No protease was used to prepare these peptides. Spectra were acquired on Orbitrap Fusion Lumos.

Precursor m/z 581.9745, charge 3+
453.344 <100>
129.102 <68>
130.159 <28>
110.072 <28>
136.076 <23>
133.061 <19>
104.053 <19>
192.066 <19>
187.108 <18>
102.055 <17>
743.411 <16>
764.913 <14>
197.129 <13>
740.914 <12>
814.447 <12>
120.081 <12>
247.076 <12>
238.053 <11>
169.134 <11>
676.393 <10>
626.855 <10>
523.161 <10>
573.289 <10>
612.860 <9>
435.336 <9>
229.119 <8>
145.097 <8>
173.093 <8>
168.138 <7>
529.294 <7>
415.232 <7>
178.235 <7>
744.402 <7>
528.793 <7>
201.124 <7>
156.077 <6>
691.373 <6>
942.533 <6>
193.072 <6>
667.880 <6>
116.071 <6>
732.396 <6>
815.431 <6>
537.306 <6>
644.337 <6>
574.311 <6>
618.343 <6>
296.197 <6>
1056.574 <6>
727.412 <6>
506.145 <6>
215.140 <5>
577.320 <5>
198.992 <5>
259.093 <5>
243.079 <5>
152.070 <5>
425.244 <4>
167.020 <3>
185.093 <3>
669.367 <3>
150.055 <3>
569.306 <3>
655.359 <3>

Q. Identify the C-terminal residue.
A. Aspartate, D.

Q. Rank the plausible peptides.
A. ATDSRIVAKNPVVEMD-[-0.9840] (high)

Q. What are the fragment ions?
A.
133.061  y1
173.093  b2
644.337  b6
743.411  b7
814.447  b8
942.533  b9
1056.574  b10
528.793  b10++
577.320  b11++
626.855  b12++
676.393  b13++
740.914  b14++
618.343  b12-NH3++
667.880  b13-NH3++
732.396  b14-NH3++
145.097  a2
296.197  int(PVV)
102.055  imm(E)
104.053  imm(M)
529.294  b10++ M+1